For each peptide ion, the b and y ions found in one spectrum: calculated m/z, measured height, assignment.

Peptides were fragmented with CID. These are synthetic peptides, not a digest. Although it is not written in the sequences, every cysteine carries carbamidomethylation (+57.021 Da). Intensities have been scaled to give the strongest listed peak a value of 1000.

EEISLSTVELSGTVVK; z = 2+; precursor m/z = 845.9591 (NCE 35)
#1 246.181=19 y2
#2 259.092=48 b2
#3 345.250=50 y3
#4 372.177=55 b3
#5 446.297=94 y4
#6 459.209=57 b4
#7 466.277=5 y9²⁺
#8 503.319=358 y5
#9 560.316=8 y11²⁺
#10 572.293=133 b5
#11 590.351=457 y6
#12 659.325=53 b6
#13 660.374=38 y13²⁺
#14 703.435=263 y7
#15 716.917=102 y14²⁺
#16 760.372=39 b7
#17 781.438=14 y15²⁺
#18 832.477=823 y8
#19 859.441=43 b8
#20 931.546=399 y9
#21 988.483=83 b9
#22 1032.594=426 y10
#23 1101.567=180 b10
#24 1119.626=1000 y11
#25 1188.599=130 b11
#26 1232.710=143 y12
#27 1245.621=20 b12
#28 1319.742=257 y13
#29 1346.669=40 b13
#30 1432.826=51 y14
#31 1445.737=11 b14
#32 1544.805=86 b15
#33 1561.868=2 y15

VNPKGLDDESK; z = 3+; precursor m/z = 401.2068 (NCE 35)
#1 117.576=1 y2²⁺
#2 147.113=1 y1
#3 182.097=1 y3²⁺
#4 214.119=124 b2
#5 234.145=25 y2
#6 239.611=4 y4²⁺
#7 297.124=7 y5²⁺
#8 305.190=2 b6²⁺
#9 311.171=1 b3
#10 363.187=11 y3
#11 420.217=2 b8²⁺
#12 439.266=1 b4
#13 446.225=7 y8²⁺
#14 478.214=15 y4
#15 484.738=13 b9²⁺
#16 494.751=1000 y9²⁺
#17 528.254=1 b10²⁺
#18 551.772=127 y10²⁺
#19 593.241=13 y5
#20 609.372=1 b6
#21 706.325=2 y6
#22 724.399=1 b7
#23 763.347=14 y7
#24 839.426=1 b8
#25 891.442=1 y8

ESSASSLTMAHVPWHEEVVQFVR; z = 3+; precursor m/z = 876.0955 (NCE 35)
#1 274.187=2 y2
#2 275.161=3 y4²⁺
#3 304.114=4 b3
#4 374.229=6 y6²⁺
#5 375.151=17 b4
#6 421.256=42 y3
#7 438.751=3 y7²⁺
#8 462.183=6 b5
#9 503.272=27 y8²⁺
#10 549.215=68 b6
#11 549.314=68 y4
#12 571.801=198 y9²⁺
#13 601.280=1 b12²⁺
#14 648.383=142 y5
#15 649.806=62 b13²⁺
#16 662.299=28 b7
#17 664.841=32 y10²⁺
#18 713.367=1000 y11²⁺
#19 747.451=103 y6
#20 762.902=423 y12²⁺
#21 763.347=423 b8
#22 811.375=96 b15²⁺
#23 831.431=417 y13²⁺
#24 866.950=592 y14²⁺
#25 876.494=6 y7
#26 894.387=13 b9
#27 932.470=374 y15²⁺
#28 940.418=72 b17²⁺
#29 965.424=9 b10
#30 989.952=87 b18²⁺
#31 1005.536=227 y8
#32 1083.052=618 y18²⁺
#33 1102.483=101 b11
#34 1103.515=74 b20²⁺
#35 1142.595=85 y9
#36 1201.552=249 b12
#37 1249.118=6 y22²⁺
#38 1328.675=16 y10
#39 1425.727=329 y11
#40 1484.684=19 b14
#41 1524.796=25 y12
#42 1661.855=6 y13
#43 1732.892=2 y14

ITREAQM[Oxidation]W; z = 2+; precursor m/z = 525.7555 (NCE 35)
#1 205.097=300 y1
#2 215.139=67 b2
#3 286.164=6 b5²⁺
#4 350.193=13 b6²⁺
#5 352.133=571 y2
#6 371.240=158 b3
#7 418.690=9 y6²⁺
#8 423.711=561 b7²⁺
#9 469.213=26 y7²⁺
#10 480.191=160 y3
#11 500.283=87 b4
#12 551.228=36 y4
#13 571.320=303 b5
#14 680.271=91 y5
#15 699.378=790 b6
#16 836.372=219 y6
#17 846.414=1000 b7
#18 937.420=61 y7

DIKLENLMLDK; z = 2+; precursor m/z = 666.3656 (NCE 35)
#1 229.118=8 b2
#2 262.140=48 y2
#3 300.174=1 b5²⁺
#4 310.178=1 y5²⁺
#5 357.195=25 b6²⁺
#6 357.213=25 b3
#7 367.199=1 y6²⁺
#8 375.224=53 y3
#9 413.737=2 b7²⁺
#10 470.297=123 b4
#11 479.257=1 b8²⁺
#12 488.263=8 y8²⁺
#13 506.264=72 y4
#14 535.799=5 b9²⁺
#15 552.310=881 y9²⁺
#16 593.313=3 b10²⁺
#17 599.340=67 b5
#18 608.852=1000 y10²⁺
#19 619.348=31 y5
#20 713.383=15 b6
#21 733.391=127 y6
#22 826.467=25 b7
#23 862.434=330 y7
#24 957.507=54 b8
#25 975.518=542 y8
#26 1070.591=57 b9
#27 1103.613=78 y9
#28 1185.618=76 b10

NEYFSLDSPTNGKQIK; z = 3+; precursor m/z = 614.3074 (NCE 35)
#1 244.093=65 b2
#2 260.197=6 y2
#3 287.190=2 y5²⁺
#4 344.211=4 y6²⁺
#5 388.255=8 y3
#6 394.735=5 y7²⁺
#7 407.156=103 b3
#8 443.261=18 y8²⁺
#9 486.777=96 y9²⁺
#10 516.350=8 y4
#11 544.291=99 y10²⁺
#12 554.225=50 b4
#13 573.372=21 y5
#14 600.833=50 y11²⁺
#15 641.257=14 b5
#16 644.349=259 y12²⁺
#17 687.415=17 y6
#18 717.883=487 y13²⁺
#19 727.333=9 b13²⁺
#20 754.341=20 b6
#21 788.462=12 y7
#22 791.363=34 b14²⁺
#23 799.415=1000 y14²⁺
#24 847.905=25 b15²⁺
#25 863.936=26 y15²⁺
#26 869.368=121 b7
#27 885.515=5 y8
#28 956.400=5 b8
#29 972.547=11 y9
#30 1053.452=4 b9
#31 1087.574=4 y10
#32 1287.690=1 y12
#33 1325.564=1 b12

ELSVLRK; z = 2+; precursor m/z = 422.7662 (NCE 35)
#1 147.113=70 y1
#2 243.134=156 b2
#3 258.187=21 y4²⁺
#4 301.703=223 y5²⁺
#5 303.214=122 y2
#6 330.166=35 b3
#7 349.713=15 b6²⁺
#8 358.245=445 y6²⁺
#9 416.298=285 y3
#10 429.234=3 b4
#11 515.366=143 y4
#12 542.318=6 b5
#13 602.398=1000 y5
#14 698.420=186 b6
#15 715.482=15 y6

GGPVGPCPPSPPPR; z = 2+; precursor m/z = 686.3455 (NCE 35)
#1 212.103=41 b3
#2 272.172=19 y2
#3 311.171=97 b4
#4 368.193=197 b5
#5 369.224=56 y3
#6 374.211=85 y7²⁺
#7 454.226=19 y8²⁺
#8 465.246=25 b6
#9 466.277=563 y4
#10 502.753=150 y9²⁺
#11 531.263=333 y10²⁺
#12 553.309=42 y5
#13 625.276=357 b7
#14 629.324=416 y12²⁺
#15 650.362=96 y6
#16 722.329=24 b8
#17 747.415=583 y7
#18 819.382=24 b9
#19 906.414=487 b10
#20 907.445=195 y8
#21 1003.467=37 b11
#22 1004.498=1000 y9
#23 1061.520=796 y10
#24 1100.519=10 b12
#25 1160.588=28 y11
#26 1197.572=21 b13
#27 1257.641=1 y12
#28 1314.662=1 y13

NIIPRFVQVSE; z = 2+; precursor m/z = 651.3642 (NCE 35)
#1 228.134=192 b2
#2 235.092=199 y2
#3 334.161=77 y3
#4 341.218=371 b3
#5 371.224=2 b6²⁺
#6 420.758=3 b7²⁺
#7 438.271=4 b4
#8 462.219=108 y4
#9 481.259=32 y8²⁺
#10 484.787=81 b8²⁺
#11 534.322=359 b9²⁺
#12 537.801=271 y9²⁺
#13 561.288=20 y5
#14 577.838=418 b10²⁺
#15 594.343=38 y10²⁺
#16 594.372=38 b5
#17 708.356=12 y6
#18 741.441=41 b6
#19 840.509=200 b7
#20 864.457=10 y7
#21 961.510=1000 y8
#22 968.568=194 b8
#23 1067.636=370 b9
#24 1074.594=281 y9
#25 1154.668=40 b10
#26 1187.678=4 y10